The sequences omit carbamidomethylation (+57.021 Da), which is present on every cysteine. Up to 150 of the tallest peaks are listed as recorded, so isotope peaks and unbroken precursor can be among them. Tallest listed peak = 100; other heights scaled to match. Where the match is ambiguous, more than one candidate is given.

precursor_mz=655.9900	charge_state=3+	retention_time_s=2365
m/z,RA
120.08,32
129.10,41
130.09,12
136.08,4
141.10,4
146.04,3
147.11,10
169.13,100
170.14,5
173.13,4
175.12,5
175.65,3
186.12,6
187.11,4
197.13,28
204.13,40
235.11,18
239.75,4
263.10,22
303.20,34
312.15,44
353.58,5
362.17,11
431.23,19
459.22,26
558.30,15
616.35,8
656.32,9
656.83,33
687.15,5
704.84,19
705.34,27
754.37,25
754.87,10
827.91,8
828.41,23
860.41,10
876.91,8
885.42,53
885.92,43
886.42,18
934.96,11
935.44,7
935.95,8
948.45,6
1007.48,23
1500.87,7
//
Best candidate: PVDFVTGDKFDENAQVGK (99%)
Modifications: none
Elemental formula: C87H132N22O30
Calculated mass: 1964.9480 Da
Precursor error: +0.1 ppm
Explained intensity: 85%
Bonds covered: 11 of 17
Taxon: Homo sapiens
Measured neutral mass: 1964.948 Da
Order not fixed by the main ion series: T6-K9, D11-E12, N13-Q15
Assigned peaks: 120.08 = imm F, 129.10 = y(1)-H2O, 130.09 = y(1)-NH3, 147.11 = y(1), 169.13 = a(2), 170.14 = a(2) isotope, 186.12 = y(2)-H2O, 187.11 = y(2)-NH3, 197.13 = b(2), 204.13 = y(2), 235.11 = DF-CO internal, 263.10 = DF internal, 303.20 = y(3), 312.15 = b(3), 362.17 = VDF internal, 431.23 = a(4), 459.22 = b(4), 558.30 = b(5), 616.35 = y(6), 704.84 = y(13)++, 705.34 = y(13)++ isotope, 754.37 = y(14)++, 754.87 = y(14)++ isotope, 827.91 = y(15)++, 860.41 = y(8), 876.91 = y(16)-NH3++, 885.42 = y(16)++, 885.92 = y(16)++ isotope, 886.42 = y(16)++ 2nd isotope, 934.96 = y(17)++, 1007.48 = y(9)

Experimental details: Species sampled: Homo sapiens. Fragmentation method: HCD.